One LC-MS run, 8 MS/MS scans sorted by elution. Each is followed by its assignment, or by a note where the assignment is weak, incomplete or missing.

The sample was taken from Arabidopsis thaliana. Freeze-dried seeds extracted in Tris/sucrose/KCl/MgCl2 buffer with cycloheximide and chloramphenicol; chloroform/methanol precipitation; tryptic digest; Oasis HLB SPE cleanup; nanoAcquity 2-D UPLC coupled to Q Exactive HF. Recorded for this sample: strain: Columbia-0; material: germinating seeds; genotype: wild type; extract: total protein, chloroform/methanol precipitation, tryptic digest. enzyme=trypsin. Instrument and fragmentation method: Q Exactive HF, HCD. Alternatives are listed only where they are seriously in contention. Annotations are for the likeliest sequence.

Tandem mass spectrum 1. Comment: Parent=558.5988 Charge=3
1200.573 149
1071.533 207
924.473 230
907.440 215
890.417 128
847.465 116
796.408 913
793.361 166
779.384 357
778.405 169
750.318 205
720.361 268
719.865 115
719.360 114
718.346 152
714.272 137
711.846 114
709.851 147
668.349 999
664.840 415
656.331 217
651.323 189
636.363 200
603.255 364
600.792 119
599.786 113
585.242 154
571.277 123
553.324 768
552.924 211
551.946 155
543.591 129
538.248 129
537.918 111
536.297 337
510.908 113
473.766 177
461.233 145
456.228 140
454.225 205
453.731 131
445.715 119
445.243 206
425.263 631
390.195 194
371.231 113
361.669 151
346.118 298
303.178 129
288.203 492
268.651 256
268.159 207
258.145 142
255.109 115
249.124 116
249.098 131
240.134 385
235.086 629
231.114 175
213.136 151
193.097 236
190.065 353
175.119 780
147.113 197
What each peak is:
m/z 175.119: y1
m/z 288.203: y2
m/z 425.263: y3
m/z 213.136: y3(2+)
m/z 553.324: y4
m/z 668.349: y5
m/z 796.408: y6
m/z 924.473: y7
m/z 1071.533: y8
m/z 1200.573: y9
m/z 600.792: y9(2+)
m/z 664.840: y10(2+)
m/z 346.118: b2
m/z 603.255: b4
m/z 536.297: y4-NH3
m/z 268.651: y4-NH3(2+)
m/z 651.323: y5-NH3
m/z 779.384: y6-NH3
m/z 390.195: y6-NH3(2+)
m/z 907.440: y7-NH3
m/z 453.731: y7-H2O(2+)
m/z 454.225: y7-NH3(2+)
m/z 656.331: y10-NH3(2+)
m/z 719.865: y11-H2O(2+)
m/z 720.361: y11-NH3(2+)
m/z 585.242: b4-H2O
m/z 190.065: a1
m/z 552.924: prec-NH3(3+)
m/z 240.134: int(KE-H2O)
m/z 258.145: int(KE)
Assignment: (cam)-C(cam)QKEFQQDQHLR
ID confidence: 75%
Other candidates: something else [25%]

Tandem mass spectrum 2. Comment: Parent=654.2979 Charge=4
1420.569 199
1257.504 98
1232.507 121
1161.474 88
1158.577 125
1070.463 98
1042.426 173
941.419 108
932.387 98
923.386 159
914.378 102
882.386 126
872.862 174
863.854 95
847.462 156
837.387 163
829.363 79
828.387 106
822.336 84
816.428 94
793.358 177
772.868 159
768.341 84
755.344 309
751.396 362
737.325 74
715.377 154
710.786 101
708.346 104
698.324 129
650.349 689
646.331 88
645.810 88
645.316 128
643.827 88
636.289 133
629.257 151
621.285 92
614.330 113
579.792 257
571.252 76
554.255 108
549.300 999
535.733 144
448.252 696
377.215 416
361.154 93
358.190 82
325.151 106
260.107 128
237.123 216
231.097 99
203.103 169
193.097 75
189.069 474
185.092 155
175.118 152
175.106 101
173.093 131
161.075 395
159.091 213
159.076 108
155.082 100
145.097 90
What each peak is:
m/z 175.118: y1
m/z 377.215: y3
m/z 448.252: y4
m/z 549.300: y5
m/z 650.349: y6
m/z 751.396: y7
m/z 189.069: b2
m/z 260.107: b3
m/z 361.154: b4
m/z 1257.504: b11
m/z 629.257: b11(2+)
m/z 1420.569: b12
m/z 710.786: b12(2+)
m/z 932.387: b17(2+)
m/z 822.336: b15-H2O(2+)
m/z 872.862: b16-H2O(2+)
m/z 923.386: b17-H2O(2+)
m/z 161.075: a2
m/z 145.097: int(AT-CO)
m/z 155.082: int(PG)
m/z 173.093: int(AT)
m/z 175.106: int(TT-CO)
m/z 185.092: int(TT-H2O)
m/z 203.103: int(TT)
m/z 231.097: int(TE)
Assignment: GMATEEEDKEHYPGSTTTTTATTR
ID confidence: 90%
Elemental formula: C106H168N30O45S; Share of listed intensity explained: 56%; Cleavages seen: 11 of 23; Residues whose order the peaks leave open: G1-M2, E5-H11, P13-T17

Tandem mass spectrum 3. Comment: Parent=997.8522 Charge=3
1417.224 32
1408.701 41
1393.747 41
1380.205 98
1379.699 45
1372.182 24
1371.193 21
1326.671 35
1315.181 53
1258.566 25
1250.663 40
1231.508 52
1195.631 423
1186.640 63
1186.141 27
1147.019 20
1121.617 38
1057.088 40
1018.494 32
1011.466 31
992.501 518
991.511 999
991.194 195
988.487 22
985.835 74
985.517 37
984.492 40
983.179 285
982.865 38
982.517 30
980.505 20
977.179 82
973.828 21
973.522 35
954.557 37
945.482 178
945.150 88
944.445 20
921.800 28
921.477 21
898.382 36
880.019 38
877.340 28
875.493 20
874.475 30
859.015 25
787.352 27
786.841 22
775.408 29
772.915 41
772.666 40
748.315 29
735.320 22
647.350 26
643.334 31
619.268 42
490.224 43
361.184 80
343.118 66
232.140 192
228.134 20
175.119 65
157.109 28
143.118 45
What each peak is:
m/z 175.119: y1
m/z 232.140: y2
m/z 361.184: y3
m/z 490.224: y4
m/z 619.268: y5
m/z 748.315: y6
m/z 877.340: y7
m/z 1231.508: y10
m/z 786.841: y13(2+)
m/z 1018.494: y17(2+)
m/z 921.477: y24(3+)
m/z 228.134: b2
m/z 954.557: b9
m/z 880.019: b16(2+)
m/z 1057.088: b19(2+)
m/z 1121.617: b20(2+)
m/z 1186.141: b21(2+)
m/z 1250.663: b22(2+)
m/z 1315.181: b23(2+)
m/z 1379.699: b24(2+)
m/z 157.109: y1-H2O
m/z 1371.193: b24-NH3(2+)
m/z 991.511: prec-NH3(3+)
m/z 1186.640: b21(2+)+i
m/z 1380.205: b24(2+)+i
Assignment: VQGPFGVIRPPLRGQRPQEEEEEEGR as its M+2 isotope
ID confidence: 90%
Elemental formula: C128H205N41O42; Share of listed intensity explained: 43%; Cleavages seen: 11 of 25; Residues whose order the peaks leave open: V1-Q2, G3-R9, P10-R13, G14-R16, P17-E19

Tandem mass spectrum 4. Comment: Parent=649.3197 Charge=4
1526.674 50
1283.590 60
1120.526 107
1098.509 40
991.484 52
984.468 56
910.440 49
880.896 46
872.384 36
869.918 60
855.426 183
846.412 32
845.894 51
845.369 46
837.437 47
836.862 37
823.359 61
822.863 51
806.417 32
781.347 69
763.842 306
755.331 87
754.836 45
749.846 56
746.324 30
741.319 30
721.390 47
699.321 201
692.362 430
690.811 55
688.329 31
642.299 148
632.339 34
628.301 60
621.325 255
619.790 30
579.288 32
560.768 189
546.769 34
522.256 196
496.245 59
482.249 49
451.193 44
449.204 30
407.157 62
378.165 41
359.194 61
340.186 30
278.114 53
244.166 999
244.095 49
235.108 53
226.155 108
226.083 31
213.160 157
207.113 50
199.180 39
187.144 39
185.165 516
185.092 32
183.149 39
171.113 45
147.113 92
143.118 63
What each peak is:
m/z 147.113: y1
m/z 244.166: y2
m/z 359.194: y3
m/z 522.256: y4
m/z 621.325: y5
m/z 692.362: y6
m/z 855.426: y7
m/z 984.468: y8
m/z 1098.509: y9
m/z 213.160: b2
m/z 869.918: b15(2+)
m/z 226.155: y2-H2O
m/z 185.165: a2
m/z 143.118: int(AV-CO)
m/z 171.113: int(AV)
m/z 185.092: int(PS)
m/z 207.113: int(YA-CO)
m/z 226.083: int(NE-H2O)
m/z 235.108: int(YA)
m/z 244.095: int(NE)
m/z 278.114: int(YN)
m/z 340.186: int(PLE)
m/z 378.165: int(VYD)
m/z 407.157: int(EYN)
m/z 449.204: int(AVYD)
m/z 451.193: int(PSEH)
m/z 579.288: int(PSEHK)
Assignment: LVPSEHKDSPLEYNEYAVYDPK as its M+1 isotope
ID confidence: 90%
Elemental formula: C118H173N27O39; Share of listed intensity explained: 61%; Cleavages seen: 10 of 21; Residues whose order the peaks leave open: L1-V2, P3-Y13

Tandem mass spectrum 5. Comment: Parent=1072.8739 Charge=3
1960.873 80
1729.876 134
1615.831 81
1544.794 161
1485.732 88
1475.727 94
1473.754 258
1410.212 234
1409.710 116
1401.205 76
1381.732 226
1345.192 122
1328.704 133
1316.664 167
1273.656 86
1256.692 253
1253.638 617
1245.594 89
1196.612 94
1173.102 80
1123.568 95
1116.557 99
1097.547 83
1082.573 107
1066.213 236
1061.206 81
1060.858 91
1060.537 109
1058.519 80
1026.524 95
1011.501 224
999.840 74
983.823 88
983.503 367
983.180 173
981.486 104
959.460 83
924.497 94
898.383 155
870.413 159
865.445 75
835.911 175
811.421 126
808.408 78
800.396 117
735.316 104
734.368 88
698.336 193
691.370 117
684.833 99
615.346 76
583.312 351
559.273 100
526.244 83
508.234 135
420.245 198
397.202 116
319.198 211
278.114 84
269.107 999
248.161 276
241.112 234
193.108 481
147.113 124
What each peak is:
m/z 147.113: y1
m/z 248.161: y2
m/z 319.198: y3
m/z 420.245: y4
m/z 583.312: y5
m/z 698.336: y6
m/z 811.421: y7
m/z 924.497: y8
m/z 1082.573: y10
m/z 1196.612: y11
m/z 1253.638: y12
m/z 1381.732: y13
m/z 691.370: y13(2+)
m/z 1544.794: y14
m/z 1615.831: y15
m/z 1729.876: y16
m/z 865.445: y16(2+)
m/z 1116.557: y21(2+)
m/z 1173.102: y22(2+)
m/z 1345.192: y26(2+)
m/z 1409.710: y27(2+)
m/z 1473.754: y28(2+)
m/z 1026.524: y29(3+)
m/z 269.107: b2
m/z 397.202: b3
m/z 526.244: b4
m/z 870.413: b8
m/z 983.503: b9
m/z 1097.547: b10
m/z 1485.732: b14
m/z 800.396: b15(2+)
m/z 835.911: b16(2+)
m/z 981.486: b18(2+)
m/z 1316.664: b25(2+)
m/z 1401.205: y27-NH3(2+)
m/z 508.234: b4-H2O
m/z 684.833: b13-H2O(2+)
m/z 734.368: b14-H2O(2+)
m/z 1058.519: b20-NH3(2+)
m/z 1475.727: b28-NH3(2+)
m/z 241.112: a2
m/z 1066.213: prec-H2O(3+)
m/z 1410.212: y27(2+)+i
Assignment: HMKEGSSIINTTSVNAYKGNASLLDYTATK as its M+2 isotope
ID confidence: 99%
Elemental formula: C138H224N38O48S; Share of listed intensity explained: 74%; Cleavages seen: 22 of 29; Residues whose order the peaks leave open: G5-I8, T11-V14, A21-S22

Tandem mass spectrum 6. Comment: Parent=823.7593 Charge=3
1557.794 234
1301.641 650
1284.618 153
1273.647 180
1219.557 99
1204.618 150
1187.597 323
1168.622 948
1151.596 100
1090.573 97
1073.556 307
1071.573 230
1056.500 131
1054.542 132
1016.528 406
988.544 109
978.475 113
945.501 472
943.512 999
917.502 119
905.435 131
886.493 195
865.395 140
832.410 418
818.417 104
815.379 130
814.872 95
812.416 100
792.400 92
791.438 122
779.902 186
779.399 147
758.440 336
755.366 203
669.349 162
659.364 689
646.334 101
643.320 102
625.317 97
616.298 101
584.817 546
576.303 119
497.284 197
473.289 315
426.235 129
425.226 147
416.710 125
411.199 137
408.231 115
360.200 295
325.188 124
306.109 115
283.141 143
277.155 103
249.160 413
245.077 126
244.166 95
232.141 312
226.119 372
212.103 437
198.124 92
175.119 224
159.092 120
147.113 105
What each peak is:
m/z 175.119: y1
m/z 232.141: y2
m/z 360.200: y3
m/z 473.289: y4
m/z 659.364: y5
m/z 758.440: y6
m/z 886.493: y7
m/z 943.512: y8
m/z 1071.573: y9
m/z 1168.622: y10
m/z 584.817: y10(2+)
m/z 425.226: b3
m/z 669.349: b5
m/z 832.410: b6
m/z 416.710: b6(2+)
m/z 945.501: b7
m/z 1016.528: b8
m/z 1073.556: b9
m/z 1187.597: b10
m/z 1301.641: b11
m/z 1054.542: y9-NH3
m/z 1151.596: y10-NH3
m/z 576.303: y10-NH3(2+)
m/z 815.379: b6-NH3
m/z 1284.618: b11-NH3
m/z 755.366: b13-NH3(2+)
m/z 917.502: a7
m/z 988.544: a8
m/z 1273.647: a11
m/z 198.124: int(PQ-CO)
m/z 212.103: int(NP)
m/z 226.119: int(PQ)
m/z 249.160: int(YL-CO)
m/z 277.155: int(YL)
m/z 283.141: int(PQG)
m/z 411.199: int(PQGQ)
m/z 159.092: imm(W)
Assignment: (cam)-NPRPFYLAGNNPQGQVWLQGR
ID confidence: 60%
Other candidates: something else [40%]

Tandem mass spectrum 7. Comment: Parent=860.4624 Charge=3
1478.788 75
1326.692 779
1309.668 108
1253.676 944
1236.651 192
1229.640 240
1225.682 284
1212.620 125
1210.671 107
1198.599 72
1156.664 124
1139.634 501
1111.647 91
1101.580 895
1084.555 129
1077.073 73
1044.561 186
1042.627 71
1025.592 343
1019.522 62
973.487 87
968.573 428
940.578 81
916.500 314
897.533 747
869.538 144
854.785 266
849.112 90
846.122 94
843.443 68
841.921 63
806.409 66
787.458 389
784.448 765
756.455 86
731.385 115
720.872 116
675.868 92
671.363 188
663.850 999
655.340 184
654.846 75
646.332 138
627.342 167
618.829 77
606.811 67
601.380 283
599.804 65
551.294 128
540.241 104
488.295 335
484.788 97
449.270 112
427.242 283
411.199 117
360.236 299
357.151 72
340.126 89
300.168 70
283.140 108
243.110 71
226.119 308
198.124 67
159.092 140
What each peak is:
m/z 360.236: y3
m/z 488.295: y4
m/z 601.380: y5
m/z 787.458: y6
m/z 916.500: y7
m/z 1044.561: y8
m/z 1101.580: y9
m/z 551.294: y9(2+)
m/z 1229.640: y10
m/z 1326.692: y11
m/z 663.850: y11(2+)
m/z 720.872: y12(2+)
m/z 806.409: y14(2+)
m/z 841.921: y15(2+)
m/z 1077.073: y19(2+)
m/z 427.242: b3
m/z 671.363: b5
m/z 784.448: b6
m/z 897.533: b7
m/z 449.270: b7(2+)
m/z 968.573: b8
m/z 484.788: b8(2+)
m/z 1025.592: b9
m/z 1139.634: b10
m/z 1253.676: b11
m/z 627.342: b11(2+)
m/z 675.868: b12(2+)
m/z 1478.788: b13
m/z 1084.555: y9-NH3
m/z 1212.620: y10-NH3
m/z 606.811: y10-NH3(2+)
m/z 1309.668: y11-NH3
m/z 654.846: y11-H2O(2+)
m/z 655.340: y11-NH3(2+)
m/z 1236.651: b11-NH3
m/z 618.829: b11-NH3(2+)
m/z 731.385: b13-NH3(2+)
m/z 756.455: a6
m/z 869.538: a7
m/z 940.578: a8
m/z 1225.682: a11
m/z 854.785: prec-NH3(3+)
m/z 198.124: int(PQ-CO)
m/z 226.119: int(PQ)
m/z 243.110: int(AGN)
m/z 283.140: int(PQG)
m/z 357.151: int(AGNN)
m/z 411.199: int(PQGQ)
m/z 540.241: int(PQGQE)
m/z 159.092: imm(W)
Assignment: (carb)-NLRPFLIAGNNPQGQEWLQGRK
ID confidence: 75%
Other candidates: something else [25%]

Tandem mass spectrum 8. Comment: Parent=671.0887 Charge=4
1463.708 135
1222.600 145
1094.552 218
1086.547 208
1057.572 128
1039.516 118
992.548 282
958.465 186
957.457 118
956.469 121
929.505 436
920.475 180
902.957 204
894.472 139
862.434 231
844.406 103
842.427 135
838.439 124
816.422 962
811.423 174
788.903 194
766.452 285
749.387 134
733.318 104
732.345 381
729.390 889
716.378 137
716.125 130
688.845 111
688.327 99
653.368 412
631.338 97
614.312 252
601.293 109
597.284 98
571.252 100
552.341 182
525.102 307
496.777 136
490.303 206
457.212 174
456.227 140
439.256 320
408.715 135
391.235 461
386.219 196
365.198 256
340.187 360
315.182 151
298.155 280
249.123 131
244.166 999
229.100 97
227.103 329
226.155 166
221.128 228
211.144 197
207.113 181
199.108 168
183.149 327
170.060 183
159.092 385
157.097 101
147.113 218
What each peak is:
m/z 147.113: y1
m/z 244.166: y2
m/z 391.235: y3
m/z 490.303: y4
m/z 653.368: y5
m/z 766.452: y6
m/z 992.548: y8
m/z 496.777: y8(2+)
m/z 1222.600: y10
m/z 749.387: y12(2+)
m/z 862.434: y14(2+)
m/z 315.182: b2
m/z 386.219: b3
m/z 614.312: b5
m/z 842.427: b7
m/z 956.469: b8
m/z 226.155: y2-H2O
m/z 298.155: b2-NH3
m/z 597.284: b5-NH3
m/z 340.187: int(PEL)
m/z 457.212: int(PMID)
m/z 571.252: int(PMIDN)
m/z 159.092: imm(W)
Assignment: WKAPMIDNPEFKDDPELYVFPK as its M+2 isotope
ID confidence: 99%
Elemental formula: C127H183N27O35S; Share of listed intensity explained: 40%; Cleavages seen: 14 of 21; Residues whose order the peaks leave open: W1-K2, P4-M5, I6-D7, P9-E10, F11-K12, P15-E16